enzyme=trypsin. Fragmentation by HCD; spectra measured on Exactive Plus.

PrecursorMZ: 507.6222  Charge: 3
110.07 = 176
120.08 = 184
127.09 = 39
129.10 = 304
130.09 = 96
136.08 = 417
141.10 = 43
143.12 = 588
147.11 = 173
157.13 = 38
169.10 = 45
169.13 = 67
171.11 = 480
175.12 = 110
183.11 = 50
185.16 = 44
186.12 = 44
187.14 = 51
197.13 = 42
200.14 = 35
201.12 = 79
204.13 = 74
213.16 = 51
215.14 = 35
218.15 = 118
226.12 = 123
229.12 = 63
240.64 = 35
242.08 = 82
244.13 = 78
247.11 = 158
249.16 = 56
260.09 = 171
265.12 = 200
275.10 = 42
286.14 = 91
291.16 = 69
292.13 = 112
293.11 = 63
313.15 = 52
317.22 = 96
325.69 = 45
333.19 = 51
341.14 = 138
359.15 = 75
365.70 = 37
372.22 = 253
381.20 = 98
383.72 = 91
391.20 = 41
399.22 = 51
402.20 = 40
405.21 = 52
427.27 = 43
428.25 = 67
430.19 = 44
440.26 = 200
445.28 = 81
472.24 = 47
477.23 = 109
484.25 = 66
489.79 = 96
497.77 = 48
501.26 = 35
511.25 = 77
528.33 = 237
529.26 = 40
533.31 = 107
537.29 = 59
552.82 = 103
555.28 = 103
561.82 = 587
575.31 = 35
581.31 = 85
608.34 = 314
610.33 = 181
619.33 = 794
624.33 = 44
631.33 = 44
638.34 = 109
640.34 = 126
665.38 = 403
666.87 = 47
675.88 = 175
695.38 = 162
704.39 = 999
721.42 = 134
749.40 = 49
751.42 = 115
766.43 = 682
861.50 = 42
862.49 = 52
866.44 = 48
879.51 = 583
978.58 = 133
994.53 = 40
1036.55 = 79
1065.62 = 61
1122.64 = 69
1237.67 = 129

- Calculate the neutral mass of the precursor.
  1519.845 Da, i.e. (m/z − 1.00728) × 3.

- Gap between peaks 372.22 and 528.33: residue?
  Observed difference: 156.11. Matching residue: arginine (R). Residue mass: 156.10.

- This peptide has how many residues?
  Length: 15 residues.

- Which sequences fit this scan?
  1) IGIDGSVLTHRPAGK [99%]

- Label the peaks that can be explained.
  147.11: y1
204.13: y2
372.22: y4
528.33: y5
665.38: y6
333.19: y6^2
766.43: y7
383.72: y7^2
879.51: y8
440.26: y8^2
978.58: y9
489.79: y9^2
1065.62: y10
533.31: y10^2
1122.64: y11
561.82: y11^2
1237.67: y12
619.33: y12^2
675.88: y13^2
704.39: y14^2
171.11: b2
399.22: b4
129.10: y1-18
130.09: y1-17
186.12: y2-18
749.40: y7-17
862.49: y8-17
552.82: y11-18^2
610.33: y12-18^2
666.87: y13-18^2
695.38: y14-18^2
624.33: b7-18
143.12: a2
141.10: internal-PA-28
169.10: internal-PA
185.16: internal-VL-28
187.14: internal-LT-28
197.13: internal-LT-18
201.12: internal-ID-28
213.16: internal-VL
215.14: internal-LT
226.12: internal-PAG
229.12: internal-ID
242.08: internal-DGS-18
244.13: internal-GSV
260.09: internal-DGS
286.14: internal-GID
359.15: internal-DGSV
110.07: imm H

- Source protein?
  Acetate kinase (ackA, Q2RJY3), residues 34 to 48; number of other genes with the same peptide: 1.